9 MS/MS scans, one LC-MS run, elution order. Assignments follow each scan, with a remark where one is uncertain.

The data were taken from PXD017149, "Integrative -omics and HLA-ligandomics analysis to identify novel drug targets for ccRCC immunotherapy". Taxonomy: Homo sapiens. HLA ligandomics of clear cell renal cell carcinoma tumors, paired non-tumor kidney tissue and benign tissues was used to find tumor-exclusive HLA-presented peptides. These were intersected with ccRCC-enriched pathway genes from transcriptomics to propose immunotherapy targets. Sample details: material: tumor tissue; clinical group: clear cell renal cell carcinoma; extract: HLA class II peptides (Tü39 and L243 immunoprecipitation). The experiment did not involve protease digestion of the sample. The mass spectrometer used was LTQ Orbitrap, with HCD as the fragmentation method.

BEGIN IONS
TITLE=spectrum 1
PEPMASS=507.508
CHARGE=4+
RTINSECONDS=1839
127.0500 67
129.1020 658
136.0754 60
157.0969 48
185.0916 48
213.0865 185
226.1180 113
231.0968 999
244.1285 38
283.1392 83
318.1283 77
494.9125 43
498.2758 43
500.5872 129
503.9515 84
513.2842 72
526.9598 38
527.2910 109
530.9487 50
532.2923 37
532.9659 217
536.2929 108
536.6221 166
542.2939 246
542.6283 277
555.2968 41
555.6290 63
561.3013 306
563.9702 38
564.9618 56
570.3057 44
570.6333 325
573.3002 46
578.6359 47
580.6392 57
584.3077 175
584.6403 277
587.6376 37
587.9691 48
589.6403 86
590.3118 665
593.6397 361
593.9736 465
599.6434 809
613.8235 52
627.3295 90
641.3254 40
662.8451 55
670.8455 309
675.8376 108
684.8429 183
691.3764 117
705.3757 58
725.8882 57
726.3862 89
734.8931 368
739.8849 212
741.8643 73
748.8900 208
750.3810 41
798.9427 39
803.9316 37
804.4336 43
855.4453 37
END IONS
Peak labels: 136.0754 imm Y | 213.0865 y2-H2O | 231.0968 y2 | 283.1392 b3-H2O | 318.1283 y3 | 500.5872 b12 3+ | 570.6333 b14 3+ | 599.6434 b15 3+ | 741.8643 b12-NH3 2+ | 750.3810 b12 2+ | 855.4453 b14 2+
Rank 1: GDKKNYRGFYNRPLSPD, possible, 60%
Measured neutral mass: 2026.003 Da

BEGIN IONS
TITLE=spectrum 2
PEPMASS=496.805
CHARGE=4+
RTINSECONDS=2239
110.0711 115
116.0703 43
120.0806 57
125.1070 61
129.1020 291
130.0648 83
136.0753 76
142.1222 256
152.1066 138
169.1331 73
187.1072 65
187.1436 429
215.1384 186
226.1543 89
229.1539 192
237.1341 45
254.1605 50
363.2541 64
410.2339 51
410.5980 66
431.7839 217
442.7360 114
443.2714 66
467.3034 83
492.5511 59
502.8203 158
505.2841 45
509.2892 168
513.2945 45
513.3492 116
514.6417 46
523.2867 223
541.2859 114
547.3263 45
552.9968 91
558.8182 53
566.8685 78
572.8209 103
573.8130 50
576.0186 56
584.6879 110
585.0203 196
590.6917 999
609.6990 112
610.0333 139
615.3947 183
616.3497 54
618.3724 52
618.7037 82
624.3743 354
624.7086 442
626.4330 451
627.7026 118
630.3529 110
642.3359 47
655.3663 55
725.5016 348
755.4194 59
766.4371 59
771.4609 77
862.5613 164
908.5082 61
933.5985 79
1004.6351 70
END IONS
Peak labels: 110.0711 imm H | 187.1436 a2 | 215.1384 b2 | 226.1543 internal PK | 229.1539 y2 | 237.1341 internal HV | 254.1605 internal PR | 363.2541 y6 2+ | 410.5980 y11 3+ | 431.7839 y7 2+ | 443.2714 y15 4+ | 467.3034 y8 2+ | 492.5511 precursor-NH3 4+ | 502.8203 y9 2+ | 505.2841 internal PKAAH | 513.3492 y4 | 541.2859 internal TPRW | 566.8685 y10 2+ | 590.6917 y15 3+ | 615.3947 y11 2+ | 618.3724 b16 3+ | 618.7037 b16 3+ isotope | 624.3743 y16 3+ | 624.7086 y16 3+ isotope | 626.4330 y5 | 630.3529 b11 2+ | 725.5016 y6 | 755.4194 b6 | 766.4371 internal PRWTPK | 862.5613 y7 | 933.5985 y8 | 1004.6351 y9
Rank 1: LTPRWTPKAAHVLRKPI, confident, 99%
Modifications: none
Formula: C93H154N28O20
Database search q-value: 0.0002
Species: Homo sapiens
Measured neutral mass: 1983.191 Da
Order not shown by the fragments: P3-T6, R14-K15

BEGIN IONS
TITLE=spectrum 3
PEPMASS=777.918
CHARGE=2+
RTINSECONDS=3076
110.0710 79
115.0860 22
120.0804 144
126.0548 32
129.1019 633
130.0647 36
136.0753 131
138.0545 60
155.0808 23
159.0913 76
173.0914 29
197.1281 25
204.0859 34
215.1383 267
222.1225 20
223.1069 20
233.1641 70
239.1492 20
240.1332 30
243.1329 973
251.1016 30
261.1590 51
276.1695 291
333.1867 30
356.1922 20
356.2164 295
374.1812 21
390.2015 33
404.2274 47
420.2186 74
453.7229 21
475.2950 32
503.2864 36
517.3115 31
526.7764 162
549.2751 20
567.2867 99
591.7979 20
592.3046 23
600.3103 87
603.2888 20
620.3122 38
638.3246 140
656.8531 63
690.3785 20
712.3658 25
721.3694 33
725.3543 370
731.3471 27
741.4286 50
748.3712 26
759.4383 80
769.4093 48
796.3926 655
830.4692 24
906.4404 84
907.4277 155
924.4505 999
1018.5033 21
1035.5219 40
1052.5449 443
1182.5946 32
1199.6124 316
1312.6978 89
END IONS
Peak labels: 120.0804 imm F | 215.1383 a2 | 233.1641 internal IF-CO | 243.1329 b2 | 261.1590 internal IF | 276.1695 internal FK | 333.1867 y3 | 356.2164 b3 | 390.2015 internal EIF | 404.2274 internal FKQ | 420.2186 y4 | 453.7229 y9-H2O 2+ | 503.2864 b4 | 517.3115 internal IFKQ | 526.7764 y10 2+ | 549.2751 y5-H2O | 567.2867 y5 | 591.7979 y11-NH3 2+ | 592.3046 y11-NH3 2+ isotope | 600.3103 y11 2+ | 620.3122 y6-H2O | 638.3246 y6 | 656.8531 y12 2+ | 712.3658 y13-H2O 2+ | 721.3694 y13 2+ | 725.3543 y7 | 741.4286 b6-H2O | 759.4383 b6 | 796.3926 y8 | 830.4692 b7 | 906.4404 y9-H2O | 907.4277 y9-NH3 | 924.4505 y9 | 1035.5219 y10-NH3 | 1052.5449 y10 | 1182.5946 y11-NH3 | 1199.6124 y11 | 1312.6978 y12
Rank 1: LEIFKQASAFSRAS, confident, 99%
Modifications: none
Formula: C70H111N19O21
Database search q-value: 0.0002
Species: Homo sapiens
Measured neutral mass: 1553.821 Da
Order not shown by the fragments: R12-S14

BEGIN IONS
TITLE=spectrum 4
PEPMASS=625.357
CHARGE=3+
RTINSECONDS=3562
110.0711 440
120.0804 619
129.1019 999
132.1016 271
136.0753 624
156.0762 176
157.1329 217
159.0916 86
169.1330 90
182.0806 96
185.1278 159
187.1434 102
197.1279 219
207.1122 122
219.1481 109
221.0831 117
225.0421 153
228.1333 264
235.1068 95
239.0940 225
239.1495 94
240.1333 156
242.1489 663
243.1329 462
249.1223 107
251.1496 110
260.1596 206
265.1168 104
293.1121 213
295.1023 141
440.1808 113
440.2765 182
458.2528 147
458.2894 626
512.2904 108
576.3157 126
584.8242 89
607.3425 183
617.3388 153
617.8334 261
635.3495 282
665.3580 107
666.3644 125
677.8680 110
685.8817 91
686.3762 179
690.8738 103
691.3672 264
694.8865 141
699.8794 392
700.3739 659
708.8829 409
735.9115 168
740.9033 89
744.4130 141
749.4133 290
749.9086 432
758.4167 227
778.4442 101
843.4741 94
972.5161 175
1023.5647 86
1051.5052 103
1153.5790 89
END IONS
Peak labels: 110.0711 imm H | 120.0804 b2-H2O 2+ | 132.1016 y1 | 136.0753 imm Y | 228.1333 internal VQ | 239.1495 b2-H2O | 240.1333 b2-NH3 | 242.1489 y2-H2O | 243.1329 y2-NH3 | 249.1223 internal TF | 251.1496 internal IH | 260.1596 y2 | 576.3157 b9-NH3 2+ | 584.8242 b9 2+ | 635.3495 b10 2+ | 699.8794 b11-H2O 2+ | 700.3739 b11-NH3 2+ | 708.8829 b11 2+ | 749.4133 b12-H2O 2+ | 749.9086 b12-NH3 2+ | 758.4167 b12 2+ | 1023.5647 b8-NH3
Rank 1: QKKEIHLYQTFVVQL, probable, 90%
Modifications: none
Formula: C88H140N22O23
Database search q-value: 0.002
Species: Homo sapiens
Measured neutral mass: 1873.049 Da
Order not shown by the fragments: Q1-Q9

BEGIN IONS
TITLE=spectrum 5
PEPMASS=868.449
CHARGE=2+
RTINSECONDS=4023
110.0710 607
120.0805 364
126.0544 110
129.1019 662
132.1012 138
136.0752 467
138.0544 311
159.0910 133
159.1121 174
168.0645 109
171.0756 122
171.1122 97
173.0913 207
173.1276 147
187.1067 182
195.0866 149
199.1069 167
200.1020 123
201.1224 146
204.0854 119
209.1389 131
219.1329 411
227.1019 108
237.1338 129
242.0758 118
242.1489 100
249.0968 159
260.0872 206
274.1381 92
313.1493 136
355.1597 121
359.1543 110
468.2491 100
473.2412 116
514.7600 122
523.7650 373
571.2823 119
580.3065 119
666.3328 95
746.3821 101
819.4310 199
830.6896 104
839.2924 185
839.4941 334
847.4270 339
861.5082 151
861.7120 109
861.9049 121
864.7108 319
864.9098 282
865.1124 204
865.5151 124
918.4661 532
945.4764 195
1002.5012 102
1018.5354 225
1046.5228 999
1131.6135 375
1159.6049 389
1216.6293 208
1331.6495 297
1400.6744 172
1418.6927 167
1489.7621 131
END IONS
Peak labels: 132.1012 y1 | 136.0752 imm Y | 171.1122 a2 | 199.1069 b2 | 201.1224 y2-H2O | 219.1329 y2 | 242.0758 internal GDS-H2O | 260.0872 internal GDS | 274.1381 internal SVS | 359.1543 internal GDSV | 514.7600 b9-H2O 2+ | 523.7650 b9 2+ | 571.2823 b5 | 580.3065 b10 2+ | 666.3328 b12 2+ | 746.3821 internal PESRYL | 819.4310 a7 | 847.4270 b7 | 918.4661 b8 | 1046.5228 b9 | 1131.6135 a10 | 1159.6049 b10 | 1216.6293 b11 | 1331.6495 b12 | 1400.6744 b13-H2O | 1418.6927 b13
Rank 1: TPESRYLAQIGDSVSL, confident, 99%
Modifications: none
Formula: C75H122N20O27
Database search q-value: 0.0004
Species: Homo sapiens
Measured neutral mass: 1734.883 Da
Order not shown by the fragments: T1-P2, E3-R5, Y6-L7

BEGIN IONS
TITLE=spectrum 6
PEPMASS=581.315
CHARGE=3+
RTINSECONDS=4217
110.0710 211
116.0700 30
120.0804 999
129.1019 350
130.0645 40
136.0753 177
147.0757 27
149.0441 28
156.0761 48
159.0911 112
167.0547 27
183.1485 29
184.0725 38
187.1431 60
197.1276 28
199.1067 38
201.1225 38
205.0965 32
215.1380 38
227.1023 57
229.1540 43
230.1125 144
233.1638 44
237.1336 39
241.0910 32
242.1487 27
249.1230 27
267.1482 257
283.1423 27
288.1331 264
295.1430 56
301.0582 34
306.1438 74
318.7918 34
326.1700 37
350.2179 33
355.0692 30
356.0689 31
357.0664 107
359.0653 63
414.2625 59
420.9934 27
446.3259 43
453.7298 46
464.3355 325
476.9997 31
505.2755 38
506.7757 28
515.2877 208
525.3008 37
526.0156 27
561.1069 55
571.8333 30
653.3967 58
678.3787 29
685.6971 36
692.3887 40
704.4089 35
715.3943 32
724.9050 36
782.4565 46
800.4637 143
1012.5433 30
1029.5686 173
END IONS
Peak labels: 120.0804 imm F | 230.1125 y2 | 267.1482 a2 | 288.1331 internal FGT-H2O | 295.1430 b2 | 306.1438 internal FGT | 326.1700 internal PEV | 505.2755 y4 | 506.7757 y9-NH3 2+ | 515.2877 y9 2+ | 525.3008 internal PEVAK | 571.8333 y10 2+ | 653.3967 internal PEVAKK | 704.4089 y6 | 715.3943 y13-H2O 2+ | 1012.5433 y9-NH3 | 1029.5686 y9
Rank 1: FFGTFLPEVAKKFPN, probable, 90%
Modifications: none
Formula: C87H124N18O20
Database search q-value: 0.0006
Species: Homo sapiens
Measured neutral mass: 1740.923 Da
Order not shown by the fragments: G3-F5, P7-V9, A10-K11, K12-F13, P14-N15

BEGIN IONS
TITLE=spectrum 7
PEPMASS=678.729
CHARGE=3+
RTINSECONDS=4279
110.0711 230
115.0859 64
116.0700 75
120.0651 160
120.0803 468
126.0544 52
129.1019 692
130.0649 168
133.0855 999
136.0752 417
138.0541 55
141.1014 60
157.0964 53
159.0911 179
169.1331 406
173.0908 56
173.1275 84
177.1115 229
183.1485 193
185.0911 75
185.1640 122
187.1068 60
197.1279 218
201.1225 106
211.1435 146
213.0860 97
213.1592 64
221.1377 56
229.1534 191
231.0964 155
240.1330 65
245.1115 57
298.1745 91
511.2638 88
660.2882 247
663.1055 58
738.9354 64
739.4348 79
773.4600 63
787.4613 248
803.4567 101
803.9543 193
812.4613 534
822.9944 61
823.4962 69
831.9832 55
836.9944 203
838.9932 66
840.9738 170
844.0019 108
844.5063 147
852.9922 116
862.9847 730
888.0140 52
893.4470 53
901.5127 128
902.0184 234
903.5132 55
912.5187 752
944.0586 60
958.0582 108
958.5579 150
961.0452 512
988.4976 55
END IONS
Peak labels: 120.0651 y1 | 120.0803 imm F | 183.1485 a2 | 211.1435 b2 | 231.0964 y2-H2O | 298.1745 internal PVT | 803.4567 y14-H2O 2+ | 803.9543 y14-NH3 2+ | 812.4613 y14 2+ | 844.0019 b15 2+ | 844.5063 b15 2+ isotope | 862.9847 y15 2+ | 903.5132 y16-H2O 2+ | 912.5187 y16 2+ | 958.0582 b17 2+ | 958.5579 b17 2+ isotope | 961.0452 y17 2+
Rank 1: LPVTPPRLVAPRFLEVET, probable, 90%
Modifications: none
Formula: C95H156N24O25
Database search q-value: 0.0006
Species: Homo sapiens
Measured neutral mass: 2033.165 Da
Order not shown by the fragments: P5-E15, V16-E17

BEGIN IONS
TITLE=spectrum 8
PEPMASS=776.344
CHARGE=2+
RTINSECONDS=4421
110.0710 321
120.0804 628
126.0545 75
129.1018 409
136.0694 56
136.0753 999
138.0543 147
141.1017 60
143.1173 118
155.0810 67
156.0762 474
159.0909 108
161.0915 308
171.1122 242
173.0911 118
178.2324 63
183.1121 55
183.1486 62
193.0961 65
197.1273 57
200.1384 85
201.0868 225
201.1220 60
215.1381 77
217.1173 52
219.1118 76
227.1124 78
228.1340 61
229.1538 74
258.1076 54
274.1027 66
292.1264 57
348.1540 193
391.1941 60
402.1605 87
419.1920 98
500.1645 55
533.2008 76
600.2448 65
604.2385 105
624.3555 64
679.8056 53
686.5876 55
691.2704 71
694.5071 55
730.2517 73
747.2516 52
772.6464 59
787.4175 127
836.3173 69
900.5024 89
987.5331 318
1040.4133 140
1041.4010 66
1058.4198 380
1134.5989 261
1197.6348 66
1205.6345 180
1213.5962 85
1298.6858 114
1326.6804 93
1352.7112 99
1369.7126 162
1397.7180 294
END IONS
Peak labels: 120.0804 imm F | 136.0753 imm Y | 161.0915 y2 | 274.1027 b3 | 292.1264 internal GYA | 391.1941 internal GYAV | 402.1605 b4 | 533.2008 b5 | 604.2385 b6 | 691.2704 b7 | 836.3173 b8-H2O | 1040.4133 b10-H2O | 1041.4010 b10-NH3 | 1058.4198 b10
Rank 1: SGEQMASYFGYAVAA, confident, 99%
Modifications: none
Formula: C69H98N16O23S
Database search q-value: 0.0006
Species: Homo sapiens
Measured neutral mass: 1550.673 Da
Order not shown by the fragments: S1-E3, Y8-G10, Y11-V13
Further peaks fit a co-eluting peptide: AEFAFSLYRQLAH, 2+, precursor 776.90. Ions: 156.0762 y1 | 201.0868 b2 | 227.1124 y2 | 348.1540 b3 | 419.1920 b4 | 624.3555 y5 | 787.4175 y6 | 900.5024 y7 | 987.5331 y8 | 1134.5989 y9 | 1205.6345 y10 | 1213.5962 b10 | 1326.6804 b11 | 1352.7112 y11 | 1397.7180 b12

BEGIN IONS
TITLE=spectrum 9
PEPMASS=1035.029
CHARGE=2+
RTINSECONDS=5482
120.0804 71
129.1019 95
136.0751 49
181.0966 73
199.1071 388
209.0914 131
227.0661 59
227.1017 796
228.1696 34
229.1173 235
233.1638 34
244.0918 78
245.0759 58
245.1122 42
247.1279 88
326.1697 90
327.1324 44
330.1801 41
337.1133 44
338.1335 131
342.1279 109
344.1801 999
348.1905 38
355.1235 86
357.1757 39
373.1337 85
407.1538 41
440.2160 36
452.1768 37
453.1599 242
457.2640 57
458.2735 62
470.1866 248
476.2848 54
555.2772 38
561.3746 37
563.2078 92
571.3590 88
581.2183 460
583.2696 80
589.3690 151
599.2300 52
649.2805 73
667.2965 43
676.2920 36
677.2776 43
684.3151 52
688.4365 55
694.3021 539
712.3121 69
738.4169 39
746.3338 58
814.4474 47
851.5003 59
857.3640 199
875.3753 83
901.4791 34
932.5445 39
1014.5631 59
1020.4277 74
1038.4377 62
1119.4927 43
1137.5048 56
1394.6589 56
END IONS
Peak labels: 120.0804 imm F | 136.0751 imm Y | 199.1071 a2 | 209.0914 b2-H2O | 227.0661 internal ED-H2O | 227.1017 b2 | 228.1696 internal VK | 229.1173 y2-H2O | 244.0918 internal DQ | 245.0759 internal ED | 247.1279 y2 | 326.1697 y3-H2O | 327.1324 internal YY | 330.1801 internal FLS-H2O | 338.1335 b3-H2O | 342.1279 internal PED | 344.1801 y3 | 348.1905 internal FLS | 355.1235 internal EDQ-H2O | 357.1757 internal DQL | 373.1337 internal EDQ | 440.2160 internal LYY | 453.1599 b4-H2O | 457.2640 y4 | 470.1866 internal PEDQ | 476.2848 internal KFLS | 581.2183 b5-H2O | 583.2696 internal PEDQL | 599.2300 b5 | 684.3151 a6 | 694.3021 b6-H2O | 712.3121 b6 | 746.3338 internal PEDQLY | 857.3640 b7-H2O | 875.3753 b7 | 932.5445 y8 | 1020.4277 b8-H2O | 1038.4377 b8 | 1119.4927 b9-H2O | 1137.5048 b9 | 1394.6589 b11-H2O
Rank 1: EPEDQLYYVKFLSLPEV, confident, 99%
Modifications: none
Formula: C98H145N19O30
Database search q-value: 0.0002
Species: Homo sapiens
Measured neutral mass: 2068.043 Da
Order not shown by the fragments: E1-P2, E3-Q5, K10-S13, E16-V17